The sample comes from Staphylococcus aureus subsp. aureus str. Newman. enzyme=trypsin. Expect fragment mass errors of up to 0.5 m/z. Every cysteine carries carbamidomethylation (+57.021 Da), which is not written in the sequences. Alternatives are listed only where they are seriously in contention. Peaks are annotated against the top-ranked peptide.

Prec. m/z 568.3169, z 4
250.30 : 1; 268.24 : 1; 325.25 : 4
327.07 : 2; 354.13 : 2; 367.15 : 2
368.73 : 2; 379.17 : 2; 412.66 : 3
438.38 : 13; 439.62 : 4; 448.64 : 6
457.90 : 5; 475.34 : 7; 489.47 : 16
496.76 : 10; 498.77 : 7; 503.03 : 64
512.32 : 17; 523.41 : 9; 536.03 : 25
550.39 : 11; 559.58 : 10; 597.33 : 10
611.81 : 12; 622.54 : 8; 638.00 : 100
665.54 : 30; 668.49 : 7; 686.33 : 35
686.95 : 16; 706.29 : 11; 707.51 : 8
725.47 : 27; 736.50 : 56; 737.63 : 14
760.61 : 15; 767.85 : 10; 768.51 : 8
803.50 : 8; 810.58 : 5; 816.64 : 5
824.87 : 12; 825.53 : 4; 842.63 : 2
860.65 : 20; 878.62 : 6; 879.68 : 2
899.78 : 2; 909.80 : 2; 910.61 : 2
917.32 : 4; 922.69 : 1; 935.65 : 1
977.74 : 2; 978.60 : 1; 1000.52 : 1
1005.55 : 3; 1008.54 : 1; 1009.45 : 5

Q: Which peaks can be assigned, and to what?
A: 325.25 y3, 438.38 y4, 498.77 y9^2+, 523.41 b5 or b10^2+, 536.03 b15^3+, 550.39 y15^3+, 611.81 b17^3+, 622.54 b6, 638.00 b12^2+, 665.54 y6, 686.33 b13^2+, 706.29 b20^3+ or y20-H2O^3+, 736.50 y7, 737.63 y7 iso1, 760.61 y14^2+, 767.85 b14^2+, 803.50 b15^2+, 810.58 a8, 824.87 y15^2+, 860.65 b16^2+, 899.78 y8, 917.32 b17^2+

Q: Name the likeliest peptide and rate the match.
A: K[Label:13C(6)15N(2)]DSIAVESAK[Label:13C(6)15N(2)]DNPYANLIAVK[Label:13C(6)15N(2)] 0.99

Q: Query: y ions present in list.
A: y3, y4, y6, y7, y8, y9, y14 and y15.

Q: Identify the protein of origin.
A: Lipoprotein (NWMN_0782, A0A0H3K6X5), residues 216 to 236.